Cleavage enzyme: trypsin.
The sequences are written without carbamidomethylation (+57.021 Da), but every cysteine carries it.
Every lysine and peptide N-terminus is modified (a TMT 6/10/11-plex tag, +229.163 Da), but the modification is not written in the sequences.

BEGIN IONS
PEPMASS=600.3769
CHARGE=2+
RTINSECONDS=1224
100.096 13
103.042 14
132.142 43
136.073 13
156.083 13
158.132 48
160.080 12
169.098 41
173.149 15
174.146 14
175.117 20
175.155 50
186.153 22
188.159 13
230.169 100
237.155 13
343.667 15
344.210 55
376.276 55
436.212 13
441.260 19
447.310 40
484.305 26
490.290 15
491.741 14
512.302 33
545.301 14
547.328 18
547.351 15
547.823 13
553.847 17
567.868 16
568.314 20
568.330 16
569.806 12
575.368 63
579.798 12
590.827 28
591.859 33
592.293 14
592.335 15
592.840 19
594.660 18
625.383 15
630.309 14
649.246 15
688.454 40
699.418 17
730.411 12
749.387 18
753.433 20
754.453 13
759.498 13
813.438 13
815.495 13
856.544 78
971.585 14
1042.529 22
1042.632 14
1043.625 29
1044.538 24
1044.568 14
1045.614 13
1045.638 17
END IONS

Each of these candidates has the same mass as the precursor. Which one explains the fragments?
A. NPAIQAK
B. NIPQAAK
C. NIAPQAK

A, peptide NPAIQAK. The counts of b and y ions that match are 11 for A, 5 for B and 7 for C.

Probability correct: 0.99
Fragment ions:
y1	376.276
y2	447.310
y3	575.368
y4	688.454
y5	759.498
y6	856.544
b1	344.210
b2	441.260
b3	512.302
b4	625.383
b5	753.433
a3	484.305
parent-NH3++	591.859
intact tag	230.169